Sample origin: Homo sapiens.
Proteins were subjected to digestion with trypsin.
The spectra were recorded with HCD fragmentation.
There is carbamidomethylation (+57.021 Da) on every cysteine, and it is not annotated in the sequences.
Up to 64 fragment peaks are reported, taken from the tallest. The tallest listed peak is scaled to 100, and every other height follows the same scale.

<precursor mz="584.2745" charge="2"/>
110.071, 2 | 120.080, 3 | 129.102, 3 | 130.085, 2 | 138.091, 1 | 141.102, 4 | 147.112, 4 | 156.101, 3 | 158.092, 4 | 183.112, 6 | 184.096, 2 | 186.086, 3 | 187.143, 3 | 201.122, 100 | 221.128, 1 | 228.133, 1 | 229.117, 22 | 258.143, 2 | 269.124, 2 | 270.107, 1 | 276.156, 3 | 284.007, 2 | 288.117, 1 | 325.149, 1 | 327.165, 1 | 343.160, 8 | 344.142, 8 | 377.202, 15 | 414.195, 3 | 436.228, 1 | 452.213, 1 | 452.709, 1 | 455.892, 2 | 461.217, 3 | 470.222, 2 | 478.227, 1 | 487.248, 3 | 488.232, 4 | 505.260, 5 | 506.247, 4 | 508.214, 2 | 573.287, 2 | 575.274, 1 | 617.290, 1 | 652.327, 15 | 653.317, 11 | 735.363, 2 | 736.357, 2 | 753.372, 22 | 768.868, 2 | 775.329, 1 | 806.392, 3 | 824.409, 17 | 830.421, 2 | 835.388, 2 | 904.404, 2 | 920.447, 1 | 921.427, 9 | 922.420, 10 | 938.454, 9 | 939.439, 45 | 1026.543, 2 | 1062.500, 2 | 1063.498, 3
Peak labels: 147.11: y1; 276.16: y2; 377.20: y3; 505.26: y4; 652.33: y5; 753.37: y6; 824.41: y7; 939.44: y8; 470.22: y8++; 229.12: b2; 344.14: b3; 129.10: y1-H2O; 130.09: y1-NH3; 258.14: y2-H2O; 487.25: y4-H2O; 488.23: y4-NH3; 735.36: y6-H2O; 806.39: y7-H2O; 921.43: y8-H2O; 922.42: y8-NH3; 461.22: y8-H2O++; 201.12: a2; 575.27: precursor-H2O++; 270.11: internal N(deam)AT-H2O; 288.12: internal N(deam)AT; 478.23: internal TFQT; 120.08: Imm-F
Best match: DLN(deam)ATFQTEK
Certainty: 70%
Other contenders: DLNATFQTEK via the M+1 peak [30%]
Source protein: Arf-GAP with dual PH domain-containing protein 2 (ADAP2, Q9NPF8)